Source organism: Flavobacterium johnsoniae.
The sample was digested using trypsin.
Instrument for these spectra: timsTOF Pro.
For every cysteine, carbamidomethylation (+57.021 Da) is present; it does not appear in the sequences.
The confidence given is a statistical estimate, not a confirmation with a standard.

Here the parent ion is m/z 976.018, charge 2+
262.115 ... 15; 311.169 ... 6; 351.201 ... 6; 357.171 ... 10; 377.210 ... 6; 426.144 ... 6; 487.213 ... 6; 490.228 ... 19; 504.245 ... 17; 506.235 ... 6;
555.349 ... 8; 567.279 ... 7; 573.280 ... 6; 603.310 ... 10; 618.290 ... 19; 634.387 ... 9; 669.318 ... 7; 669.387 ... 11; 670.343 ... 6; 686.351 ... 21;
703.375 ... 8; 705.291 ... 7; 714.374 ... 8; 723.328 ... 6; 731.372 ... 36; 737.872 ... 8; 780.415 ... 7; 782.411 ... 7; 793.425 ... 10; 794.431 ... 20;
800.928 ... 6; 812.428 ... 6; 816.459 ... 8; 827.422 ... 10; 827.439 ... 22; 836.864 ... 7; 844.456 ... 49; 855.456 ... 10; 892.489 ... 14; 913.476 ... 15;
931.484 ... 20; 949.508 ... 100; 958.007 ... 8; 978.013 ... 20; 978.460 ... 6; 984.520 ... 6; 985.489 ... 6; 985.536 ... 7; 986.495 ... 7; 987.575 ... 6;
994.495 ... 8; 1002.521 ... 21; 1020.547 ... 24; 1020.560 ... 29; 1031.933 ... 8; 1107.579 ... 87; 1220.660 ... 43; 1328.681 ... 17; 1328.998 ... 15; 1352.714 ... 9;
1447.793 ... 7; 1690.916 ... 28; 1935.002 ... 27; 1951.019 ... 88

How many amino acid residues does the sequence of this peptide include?
It contains 18 residues.

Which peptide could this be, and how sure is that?
1. FNIENLLSAGVTNQVFGK (prob. 99%)

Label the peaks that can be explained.
  351.201 y3+
  793.425 y7+
  892.489 y8+
  949.508 y9+
  1020.547 y10+
  1107.579 y11+
  1220.660 y12+
  1447.793 y14+
  262.115 b2+
  504.245 b4+
  618.290 b5+
  731.372 b6+
  844.456 b7+
  931.484 b8+
  1002.521 b9+
  780.415 y15-NH3++
  487.213 b4-NH3+
  827.422 b7-NH3+
  913.476 b8-H2O+
  984.520 b9-H2O+
  985.489 b9-NH3+
  703.375 a6+
  816.459 a7+
  1951.019 precursor+
  986.495 b9-NH3+ M+1

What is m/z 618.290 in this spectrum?
m/z 618.290, ion b5+, the first 5 residues (FNIEN), charge 1+.

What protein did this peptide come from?
Phosphoenolpyruvate carboxylase (SAMN05444388_11547, A0A1M5UYW8), residues 604 to 621.